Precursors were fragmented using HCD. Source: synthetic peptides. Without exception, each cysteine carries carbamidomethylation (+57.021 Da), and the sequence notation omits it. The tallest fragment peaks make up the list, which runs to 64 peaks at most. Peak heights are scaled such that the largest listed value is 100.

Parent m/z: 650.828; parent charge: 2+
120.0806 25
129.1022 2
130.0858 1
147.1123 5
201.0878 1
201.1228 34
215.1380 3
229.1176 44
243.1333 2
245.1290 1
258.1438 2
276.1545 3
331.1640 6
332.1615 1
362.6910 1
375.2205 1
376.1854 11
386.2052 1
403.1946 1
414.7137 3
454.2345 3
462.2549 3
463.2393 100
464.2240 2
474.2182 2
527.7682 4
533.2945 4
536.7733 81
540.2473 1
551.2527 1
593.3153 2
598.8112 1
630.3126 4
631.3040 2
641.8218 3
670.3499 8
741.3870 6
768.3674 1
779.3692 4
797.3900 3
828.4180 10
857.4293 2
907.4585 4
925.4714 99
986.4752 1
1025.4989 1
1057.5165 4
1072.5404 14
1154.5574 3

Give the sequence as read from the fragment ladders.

The precursor is at m/z 650.828, its charge is 2+, and its neutral mass is 1299.641 Da.

y series (read from the C-terminus; start 19.018, water plus a proton):
y1 147.1123: +128.0945 = K
y2 276.1545: +129.0422 = E
y3 375.2205: +99.0660 = V
y4 462.2549: +87.0344 = S
y5 533.2945: +71.0396 = A
y6 670.3499: +137.0554 = H
y7 741.3870: +71.0371 = A
y8 828.4180: +87.0310 = S
y9 925.4714: +97.0534 = P
y10 1072.5404: +147.0690 = F
From the last y ion up to MH+: 228.11 = possibly D + L/I, or E + V, or M + P (order not shown)

The b ions, taken from the N-terminus, build up from a proton (1.007):
b2 229.1176: +228.1103 = possibly D + L/I, or E + V, or M + P (order not shown)
b3 376.1854: +147.0678 = F
b? 631.3040: +255.1186 = unidentified residues
b? 768.3674: +137.0634 = H
b? 1025.4989: +257.1315 = possibly A + W, or E + K, or R + T (order not shown)
MH+ minus water minus the last b ion: 257.14 = possibly E + K, or R + T (order not shown)

That gives <228.1103>FPSAHASVEK; these steps do not settle the rest.

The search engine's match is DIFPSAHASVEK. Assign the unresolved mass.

- DI: calculated 228.111, observed 228.1103
Calculated mass 1299.646 Da; observed 1299.641 Da.

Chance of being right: 99%
Fragment annotation: 120.0806 = imm(F), 129.1022 = y1-H2O, 130.0858 = y1-NH3, 147.1123 = y1, 201.1228 = a2, 229.1176 = b2, 245.1290 = int(FP), 258.1438 = y2-H2O, 276.1545 = y2, 332.1615 = int(FPS), 375.2205 = y3, 376.1854 = b3, 403.1946 = int(FPSA), 414.7137 = y8^2, 454.2345 = y9-H2O^2, 462.2549 = y4, 463.2393 = y9^2, 464.2240 = int(PSAHA), 527.7682 = y10-H2O^2, 533.2945 = y5, 536.7733 = y10^2, 551.2527 = int(PSAHAS), 593.3153 = y11^2, 631.3040 = b6, 641.8218 = p-H2O^2, 670.3499 = y6, 741.3870 = y7, 768.3674 = b7, 828.4180 = y8, 907.4585 = y9-H2O, 925.4714 = y9, 1025.4989 = b10, 1072.5404 = y10